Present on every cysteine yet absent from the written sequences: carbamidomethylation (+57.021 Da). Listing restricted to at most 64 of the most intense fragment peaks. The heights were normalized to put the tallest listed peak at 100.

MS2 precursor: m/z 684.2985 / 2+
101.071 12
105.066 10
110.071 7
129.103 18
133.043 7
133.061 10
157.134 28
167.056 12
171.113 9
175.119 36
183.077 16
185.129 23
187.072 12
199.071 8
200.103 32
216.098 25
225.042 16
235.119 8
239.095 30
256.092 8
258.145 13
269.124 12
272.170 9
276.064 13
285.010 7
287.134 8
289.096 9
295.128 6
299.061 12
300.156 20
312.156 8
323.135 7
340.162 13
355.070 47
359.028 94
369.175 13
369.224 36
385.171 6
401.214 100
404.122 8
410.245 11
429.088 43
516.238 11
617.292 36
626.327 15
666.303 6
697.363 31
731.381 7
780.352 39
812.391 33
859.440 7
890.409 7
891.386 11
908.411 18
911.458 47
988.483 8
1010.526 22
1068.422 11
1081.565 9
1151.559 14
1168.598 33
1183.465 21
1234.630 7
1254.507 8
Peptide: LADCQYTDPER (prob. 99%)
Mods: only the fixed ones | Share of listed intensity explained: 32% | Cleavages seen: 9 of 10 | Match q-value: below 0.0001 | Source protein: DNA gyrase subunit B (gyrB, Q0RUP2) | Protein positions: 424-434 | Species: Frankia alni | Observed mass: 1366.582 Da
Assignments: {"y1": 175.119, "y3": 401.214, "y4": 516.238, "y5": 617.292, "y6": 780.352, "y7": 908.411, "y9": 1183.465, "y10": 1254.507, "b2": 185.129, "b3": 300.156, "y2-NH3": 287.134, "y7-NH3": 891.386, "a2": 157.134, "DCQ internal": 404.122, "imm Q": 101.071, "imm C(cam)": 133.043}

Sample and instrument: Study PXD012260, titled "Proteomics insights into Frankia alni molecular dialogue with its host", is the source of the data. Species: Frankia alni ACN14a. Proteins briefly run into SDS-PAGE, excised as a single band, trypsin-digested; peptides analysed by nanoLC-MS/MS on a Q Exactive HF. The sample: strain: ACN14a. Digestion: trypsin.